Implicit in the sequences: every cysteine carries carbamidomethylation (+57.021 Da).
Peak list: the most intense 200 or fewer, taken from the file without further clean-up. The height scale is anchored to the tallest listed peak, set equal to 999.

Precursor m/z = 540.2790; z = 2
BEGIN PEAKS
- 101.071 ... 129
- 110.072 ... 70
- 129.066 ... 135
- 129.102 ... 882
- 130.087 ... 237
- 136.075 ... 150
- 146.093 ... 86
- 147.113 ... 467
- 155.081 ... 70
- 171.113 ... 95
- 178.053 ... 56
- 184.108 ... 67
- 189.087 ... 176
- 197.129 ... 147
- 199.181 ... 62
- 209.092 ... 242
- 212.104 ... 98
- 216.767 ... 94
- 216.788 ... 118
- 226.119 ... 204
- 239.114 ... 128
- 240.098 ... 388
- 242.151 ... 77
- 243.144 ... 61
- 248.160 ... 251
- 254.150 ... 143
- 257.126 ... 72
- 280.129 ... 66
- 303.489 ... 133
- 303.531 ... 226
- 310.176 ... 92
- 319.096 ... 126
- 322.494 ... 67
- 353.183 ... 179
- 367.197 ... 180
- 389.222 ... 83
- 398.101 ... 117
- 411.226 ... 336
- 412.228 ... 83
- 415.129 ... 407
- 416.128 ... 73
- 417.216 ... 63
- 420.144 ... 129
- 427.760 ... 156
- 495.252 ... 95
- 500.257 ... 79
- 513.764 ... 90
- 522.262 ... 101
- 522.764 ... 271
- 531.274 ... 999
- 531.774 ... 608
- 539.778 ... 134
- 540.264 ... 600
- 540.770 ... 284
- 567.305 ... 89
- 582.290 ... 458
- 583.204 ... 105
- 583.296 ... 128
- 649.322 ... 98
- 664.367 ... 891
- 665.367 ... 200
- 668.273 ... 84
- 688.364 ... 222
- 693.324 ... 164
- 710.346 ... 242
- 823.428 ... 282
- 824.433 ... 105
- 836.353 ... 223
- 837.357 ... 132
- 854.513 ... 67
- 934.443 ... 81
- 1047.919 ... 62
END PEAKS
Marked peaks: y1 +K = 147.113 | y2 +Y = 310.176 | y3 +G = 367.197 | y4 +Q = 495.252 | y5 +S = 582.290 | y6 +Q = 710.346 | y7 +L = 823.428 | b2 +QQ = 257.126 | y1-H2O = 129.102 | y1-NH3 = 130.087 | y6-NH3 = 693.324 | b2-H2O = 239.114 | b2-NH3 = 240.098 | b3-NH3 = 353.183 | a1 = 101.071 | parent-H2O(2+) = 531.274 | imm. Y = 136.075 | parent-H2O(2+) 13C = 531.774 | y5 13C = 583.296 | y7 13C = 824.433
Matches:
1) QQLQSQGYK [confident, 99%]
Formula: C46H74N14O16; Calculated mass: 1078.5407 Da; Intensity explained: 42%; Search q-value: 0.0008; Source protein: Fur family transcriptional regulator (KB449_10565, A0ABT6TEZ2); Observed mass: 1078.543 Da

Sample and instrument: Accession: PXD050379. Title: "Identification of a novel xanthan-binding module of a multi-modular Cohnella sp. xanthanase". The sample was obtained from Cohnella sp. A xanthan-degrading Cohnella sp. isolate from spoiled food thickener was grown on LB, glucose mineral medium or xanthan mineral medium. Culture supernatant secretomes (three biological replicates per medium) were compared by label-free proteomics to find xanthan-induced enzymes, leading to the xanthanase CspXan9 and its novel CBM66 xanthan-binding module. Recorded for this sample: strain: 56 VKM B-36720; genome: JAZDQE000000000; material: culture supernatant (secretome); extract: in-gel tryptic digest. Protease used: trypsin. For these measurements the instrument was Q Exactive HF and fragmentation was done by HCD.